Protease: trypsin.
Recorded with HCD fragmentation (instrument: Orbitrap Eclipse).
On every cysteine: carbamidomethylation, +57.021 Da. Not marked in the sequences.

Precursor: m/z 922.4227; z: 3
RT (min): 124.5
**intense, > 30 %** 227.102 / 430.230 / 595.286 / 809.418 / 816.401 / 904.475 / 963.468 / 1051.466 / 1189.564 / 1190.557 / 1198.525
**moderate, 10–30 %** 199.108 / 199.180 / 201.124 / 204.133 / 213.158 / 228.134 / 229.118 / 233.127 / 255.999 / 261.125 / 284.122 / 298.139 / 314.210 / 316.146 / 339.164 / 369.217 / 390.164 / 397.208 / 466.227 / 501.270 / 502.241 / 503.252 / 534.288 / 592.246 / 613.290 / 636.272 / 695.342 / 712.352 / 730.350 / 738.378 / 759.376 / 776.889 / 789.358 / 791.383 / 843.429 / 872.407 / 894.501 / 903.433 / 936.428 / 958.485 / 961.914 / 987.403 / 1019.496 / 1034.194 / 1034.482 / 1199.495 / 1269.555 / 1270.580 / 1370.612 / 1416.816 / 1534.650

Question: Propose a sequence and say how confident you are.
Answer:
1) LDSVESVLPYEYTAFDFCQAPEGK, 99%

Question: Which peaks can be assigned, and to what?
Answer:
201.124 a2
204.133 y2
229.118 b2
284.122 int PEG
298.139 b3-H2O
316.146 b3
390.164 int PYE
397.208 b4-H2O
430.230 y4
501.270 y5
503.252 int LPYE
613.290 b6-H2O
712.352 b7-H2O
730.350 b7
789.358 y7
936.428 y8
961.914 y16++
1051.466 y9
1198.525 y10
1269.555 y11
1370.612 y12

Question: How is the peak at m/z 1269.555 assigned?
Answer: That peak, m/z 1269.555, is y11: the last 11 residues (AFDFCQAPEGK), charge 1+.

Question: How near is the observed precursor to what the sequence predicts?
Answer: With a calculated m/z of 922.4265, the error comes to -4.2 ppm.